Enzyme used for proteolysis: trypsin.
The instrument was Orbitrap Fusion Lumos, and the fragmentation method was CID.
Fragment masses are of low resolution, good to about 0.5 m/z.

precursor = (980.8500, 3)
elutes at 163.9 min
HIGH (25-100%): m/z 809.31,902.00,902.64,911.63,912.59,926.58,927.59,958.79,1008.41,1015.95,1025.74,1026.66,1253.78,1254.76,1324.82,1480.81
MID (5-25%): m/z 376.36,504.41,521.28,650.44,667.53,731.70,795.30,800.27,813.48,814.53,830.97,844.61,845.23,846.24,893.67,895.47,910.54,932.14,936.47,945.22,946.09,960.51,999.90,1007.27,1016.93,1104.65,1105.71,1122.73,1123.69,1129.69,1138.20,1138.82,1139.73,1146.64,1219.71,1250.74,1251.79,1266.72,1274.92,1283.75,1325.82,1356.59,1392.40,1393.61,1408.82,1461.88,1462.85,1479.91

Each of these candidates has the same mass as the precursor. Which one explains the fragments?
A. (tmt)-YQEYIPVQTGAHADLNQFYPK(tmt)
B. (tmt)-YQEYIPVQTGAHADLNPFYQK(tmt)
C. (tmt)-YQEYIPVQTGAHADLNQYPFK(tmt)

Option B.

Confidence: 99%
Matched peaks:
376.36 y1
504.41 y2
521.28 b2
650.44 b3
667.53 y3
731.70 y10^2+ or b11-18^2+
809.31 b12^2+
813.48 b4
814.53 y4
844.61 b13^2+
902.00 b14^2+
911.63 y5
912.59 y5 iso1
926.58 b5
927.59 b5 iso1
958.79 b15^2+
1008.41 y16^2+
1015.95 b16^2+
1025.74 y6
1026.66 y6 iso1
1104.65 b7-18
1122.73 b7
1123.69 b7 iso1
1138.82 y7
1139.73 y7 iso1
1250.74 b8
1251.79 b8 iso1
1253.78 y8
1254.76 y8 iso1
1324.82 y9
1325.82 y9 iso1
1408.82 b10
1461.88 y10
1462.85 y10 iso1
1479.91 b11